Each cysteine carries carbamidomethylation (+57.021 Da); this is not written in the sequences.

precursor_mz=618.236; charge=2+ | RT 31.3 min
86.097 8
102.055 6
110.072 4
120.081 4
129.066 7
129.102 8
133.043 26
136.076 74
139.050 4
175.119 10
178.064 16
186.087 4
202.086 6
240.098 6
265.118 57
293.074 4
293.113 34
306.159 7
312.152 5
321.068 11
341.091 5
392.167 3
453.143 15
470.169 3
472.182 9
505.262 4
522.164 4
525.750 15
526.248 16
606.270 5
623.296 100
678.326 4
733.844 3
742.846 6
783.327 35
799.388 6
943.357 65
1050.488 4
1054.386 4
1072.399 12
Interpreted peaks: y1 +R 175.12; y2 +M 306.16; y4 +GY 526.25; y5 +P 623.30; y5(2+) 312.15; y6 +C 783.33; y6(2+) 392.17; y7 +C 943.36; y7(2+) 472.18; y8 +E 1072.40; b2 +YE 293.11; b3 +C 453.14; y5-NH3 606.27; y8-H2O 1054.39; a2 265.12; int. CC-CO 293.07; int. CC 321.07; imm. E 102.06; imm. C(cam) 133.04; imm. Y 136.08
Rank 1: YECCPGYMR
Assignment confidence: 0.99
Alternatives: none close
Mods: only the fixed ones | Molecular formula: C51H74N14O16S3 | Explained intensity: 81% | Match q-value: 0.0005 | Source protein: Periostin (POSTN, Q15063) | Location: 77-85 | Organism: Homo sapiens | Measured neutral mass: 1234.457 Da | Specificity: one end was not made by the enzyme | Order not fixed by the main ion series: G6-Y7

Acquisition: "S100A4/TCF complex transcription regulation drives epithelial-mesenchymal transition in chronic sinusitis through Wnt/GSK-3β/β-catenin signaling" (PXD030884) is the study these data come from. Sample species: Homo sapiens. Experimental condition: material: nasal mucosa tissue; clinical group: chronic rhinosinusitis. Digestion was done with trypsin. Peptides were fragmented with HCD and the spectra were recorded on Q Exactive HF.